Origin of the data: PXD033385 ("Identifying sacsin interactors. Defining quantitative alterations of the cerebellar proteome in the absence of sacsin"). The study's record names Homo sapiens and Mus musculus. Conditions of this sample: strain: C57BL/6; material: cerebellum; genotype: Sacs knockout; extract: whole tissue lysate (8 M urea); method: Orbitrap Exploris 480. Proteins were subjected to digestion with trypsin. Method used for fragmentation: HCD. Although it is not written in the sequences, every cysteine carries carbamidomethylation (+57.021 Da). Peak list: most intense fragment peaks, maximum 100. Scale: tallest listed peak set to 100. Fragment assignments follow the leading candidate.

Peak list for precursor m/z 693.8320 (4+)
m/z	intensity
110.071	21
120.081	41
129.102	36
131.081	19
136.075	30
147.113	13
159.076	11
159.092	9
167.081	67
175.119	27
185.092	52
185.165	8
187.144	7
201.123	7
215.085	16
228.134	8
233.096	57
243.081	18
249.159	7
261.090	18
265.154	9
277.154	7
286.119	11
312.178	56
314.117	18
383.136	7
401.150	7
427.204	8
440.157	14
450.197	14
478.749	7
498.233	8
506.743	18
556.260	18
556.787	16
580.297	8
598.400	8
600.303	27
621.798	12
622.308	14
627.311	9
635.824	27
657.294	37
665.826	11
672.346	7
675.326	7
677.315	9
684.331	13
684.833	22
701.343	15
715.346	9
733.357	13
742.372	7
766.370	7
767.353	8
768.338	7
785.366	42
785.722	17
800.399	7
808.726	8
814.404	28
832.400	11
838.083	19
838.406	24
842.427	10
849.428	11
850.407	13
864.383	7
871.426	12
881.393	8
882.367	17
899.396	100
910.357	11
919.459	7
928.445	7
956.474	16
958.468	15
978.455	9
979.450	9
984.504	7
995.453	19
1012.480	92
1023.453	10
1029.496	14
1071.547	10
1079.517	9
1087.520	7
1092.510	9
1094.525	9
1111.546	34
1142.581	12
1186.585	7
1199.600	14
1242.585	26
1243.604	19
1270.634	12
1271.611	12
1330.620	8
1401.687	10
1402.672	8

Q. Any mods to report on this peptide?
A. No, there is none to report.

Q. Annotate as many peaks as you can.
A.
y1: 175.119
y2: 312.178
y3: 427.204
y5: 657.294
y7: 899.396
y7++: 450.197
y8: 1012.480
y8++: 506.743
y9: 1111.546
y10: 1242.585
y10++: 621.798
y12++: 742.372
y18+++: 733.357
y21+++: 814.404
y22+++: 838.083
b2: 261.090
b13: 1402.672
y7-H2O: 881.393
y7-NH3: 882.367
y8-NH3: 995.453
y8-NH3++: 498.233
y9-NH3: 1094.525
y11-NH3++: 677.315
b2-H2O: 243.081
b3-H2O: 314.117
b4-H2O: 401.150
a2: 233.096
internal AS-CO: 131.081
internal AS: 159.076
internal LN: 228.134
imm(H): 110.071

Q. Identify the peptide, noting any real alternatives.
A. EMASGVNTRIDDLQMVLNQTEDHR
Certainty: 99%

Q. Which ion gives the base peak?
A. The peak at m/z 899.396 is y7: the last 7 residues (NQTEDHR), charge 1+.